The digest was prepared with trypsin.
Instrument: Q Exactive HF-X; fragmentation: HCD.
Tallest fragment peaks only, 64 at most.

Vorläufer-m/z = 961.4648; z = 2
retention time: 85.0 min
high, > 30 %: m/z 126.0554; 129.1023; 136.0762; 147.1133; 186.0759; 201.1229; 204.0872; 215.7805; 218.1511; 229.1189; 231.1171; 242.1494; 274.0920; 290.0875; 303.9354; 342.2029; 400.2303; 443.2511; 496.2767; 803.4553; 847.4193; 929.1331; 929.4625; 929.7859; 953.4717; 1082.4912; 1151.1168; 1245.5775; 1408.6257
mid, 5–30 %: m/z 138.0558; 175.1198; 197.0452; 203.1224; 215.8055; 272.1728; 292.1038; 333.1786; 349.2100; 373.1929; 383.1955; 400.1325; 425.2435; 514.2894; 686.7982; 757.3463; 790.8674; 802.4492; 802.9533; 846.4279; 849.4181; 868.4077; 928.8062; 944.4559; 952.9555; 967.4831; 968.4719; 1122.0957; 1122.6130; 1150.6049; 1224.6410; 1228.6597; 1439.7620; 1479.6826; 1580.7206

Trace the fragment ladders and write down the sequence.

The precursor, m/z 961.4648 with charge state 2+, has neutral mass 1920.915 Da.

y ladder, starting at 19.018 for water plus a proton, read from the C-terminus:
y1 147.1133: +128.0955 = K
y2 218.1511: +71.0378 = A
y3 333.1786: +115.0275 = a mass that would fit D
y? 868.4077: +535.2291 = a stretch of undetermined residues
y? 967.4831: +99.0754 = V
y? 1082.4912: +115.0081 = D
y? 1408.6257: +326.1345 = a mass that would fit Y + Y
y? 1479.6826: +71.0569 = A
y? 1580.7206: +101.0380 = T
Spacing between the final y ion and MH+: 341.20 = a stretch of undetermined residues

b ladder (N-terminus first), start = proton (1.007):
b2 229.1189: +228.1116 = a gap that fits D + L/I, or E + V, or M + P (order open)
b3 342.2029: +113.0840 = L/I
b4 443.2511: +101.0482 = T
b5 514.2894: +71.0383 = A

Putting the steps together: (228.1116 Da)LTA(326.1345 Da)DV(535.2291 Da)(115.0275 Da)AK. This is not a full sequence. L stands for leucine or isoleucine, which have the same mass.

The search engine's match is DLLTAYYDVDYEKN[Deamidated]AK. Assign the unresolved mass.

The gap of 228.1116 is DL, calculated 228.111.
The gap of 326.1345 is YY, calculated 326.127.
The gap of 535.2291 is DYEK, calculated 535.228.
The gap of 115.0275 is N[Deamidated], calculated 115.027.
Peptide mass: 1920.899 Da (calculated).

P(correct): 0.90
Annotated peaks: 129.1023 (y1-H2O); 136.0762 (Y immonium); 147.1133 (y1); 201.1229 (a2); 218.1511 (y2); 229.1189 (b2); 333.1786 (y3); 342.2029 (b3); 425.2435 (b4-H2O); 443.2511 (b4); 496.2767 (b5-H2O); 514.2894 (b5); 790.8674 (y13++); 868.4077 (y7); 952.9555 (p-NH3++); 967.4831 (y8); 1082.4912 (y9); 1245.5775 (y10); 1408.6257 (y11); 1479.6826 (y12); 1580.7206 (y13)